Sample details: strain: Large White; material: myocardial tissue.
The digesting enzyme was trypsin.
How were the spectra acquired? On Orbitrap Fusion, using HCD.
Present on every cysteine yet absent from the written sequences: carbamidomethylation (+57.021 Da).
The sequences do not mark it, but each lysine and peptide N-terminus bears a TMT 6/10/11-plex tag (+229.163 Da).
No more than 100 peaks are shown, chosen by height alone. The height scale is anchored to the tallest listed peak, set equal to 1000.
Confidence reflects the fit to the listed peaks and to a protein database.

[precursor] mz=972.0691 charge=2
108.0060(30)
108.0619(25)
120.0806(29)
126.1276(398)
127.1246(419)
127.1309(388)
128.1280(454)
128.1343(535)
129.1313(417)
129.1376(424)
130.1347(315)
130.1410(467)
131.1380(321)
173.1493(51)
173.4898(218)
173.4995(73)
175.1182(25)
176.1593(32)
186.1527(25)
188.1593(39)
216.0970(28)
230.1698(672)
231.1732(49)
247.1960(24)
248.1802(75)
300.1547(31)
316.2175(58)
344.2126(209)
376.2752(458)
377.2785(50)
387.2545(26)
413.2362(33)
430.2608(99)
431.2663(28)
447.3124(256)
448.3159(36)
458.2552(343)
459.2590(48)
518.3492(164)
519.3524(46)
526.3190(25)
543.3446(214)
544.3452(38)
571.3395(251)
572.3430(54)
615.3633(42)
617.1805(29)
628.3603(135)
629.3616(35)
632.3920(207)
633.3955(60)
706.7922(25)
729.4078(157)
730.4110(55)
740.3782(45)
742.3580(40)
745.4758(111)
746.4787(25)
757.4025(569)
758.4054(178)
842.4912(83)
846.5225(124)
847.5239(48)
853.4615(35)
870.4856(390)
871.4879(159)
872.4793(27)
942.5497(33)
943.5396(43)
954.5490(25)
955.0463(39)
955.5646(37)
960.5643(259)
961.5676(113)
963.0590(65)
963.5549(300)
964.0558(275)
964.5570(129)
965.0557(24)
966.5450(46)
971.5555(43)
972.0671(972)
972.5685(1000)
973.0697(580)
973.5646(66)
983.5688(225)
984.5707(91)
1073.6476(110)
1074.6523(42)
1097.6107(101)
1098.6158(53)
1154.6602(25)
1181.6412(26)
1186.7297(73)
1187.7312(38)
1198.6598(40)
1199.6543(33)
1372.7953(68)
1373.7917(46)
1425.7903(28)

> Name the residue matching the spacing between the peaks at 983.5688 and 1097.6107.
A gap of 114.0419 fits asparagine (N), residue mass 114.0429.

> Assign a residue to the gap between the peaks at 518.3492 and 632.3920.
Gap 114.0428: asparagine (N), residue mass 114.0429.

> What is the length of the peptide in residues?
14 residues in total.

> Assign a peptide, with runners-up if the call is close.
NNLGELINTLNAAK
Estimated probability: 99%

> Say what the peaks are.
ion	m/z
tag reporter	126.1276
tag reporter	127.1246
tag reporter	127.1309
tag reporter	128.1280
tag reporter	128.1343
tag reporter	129.1313
tag reporter	129.1376
tag reporter	130.1347
tag reporter	130.1410
tag reporter	131.1380
internal NT	216.0970
whole tag	230.1698
whole tag isotope	231.1732
internal LGE	300.1547
a1	316.2175
b1	344.2126
y1	376.2752
y1 isotope	377.2785
internal LGEL	413.2362
a2	430.2608
a2 isotope	431.2663
y2	447.3124
y2 isotope	448.3159
b2	458.2552
b2 isotope	459.2590
y3	518.3492
y3 isotope	519.3524
a3	543.3446
a3 isotope	544.3452
b3	571.3395
b3 isotope	572.3430
y4-NH3	615.3633
b4	628.3603
b4 isotope	629.3616
y4	632.3920
y4 isotope	633.3955
a5	729.4078
a5 isotope	730.4110
b5-NH3	740.3782
y5	745.4758
y5 isotope	746.4787
b5	757.4025
b5 isotope	758.4054
a6	842.4912
y6	846.5225
y6 isotope	847.5239
b6-NH3	853.4615
b6	870.4856
b6 isotope	871.4879
y7-H2O	942.5497
y7-NH3	943.5396
y7	960.5643
y7 isotope	961.5676
p-H2O^2+	963.0590
p-NH3^2+	963.5549
p-NH3^2+ isotope	964.0558
p-NH3^2+ 2nd isotope	964.5570
p-NH3^2+ 3rd isotope	965.0557
b7-NH3	966.5450
p^2+	972.0671
p^2+ isotope	972.5685
p^2+ 2nd isotope	973.0697
p^2+ 3rd isotope	973.5646
b7	983.5688
b7 isotope	984.5707
y8	1073.6476
y8 isotope	1074.6523
b8	1097.6107
b8 isotope	1098.6158
b9-NH3	1181.6412
y9	1186.7297
y9 isotope	1187.7312
b9	1198.6598
b9 isotope	1199.6543
y11	1372.7953
y11 isotope	1373.7917
b11	1425.7903

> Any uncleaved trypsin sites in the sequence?
None were missed.

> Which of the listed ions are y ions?
y1, y2, y3, y4, y5, y6, y7, y8, y9 and y11.

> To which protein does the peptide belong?
Triosephosphate isomerase (TPI1, Q29371), residues 20 to 33 (shared; other genes: 8).

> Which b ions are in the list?
b1, b2, b3, b4, b5, b6, b7, b8, b9 and b11.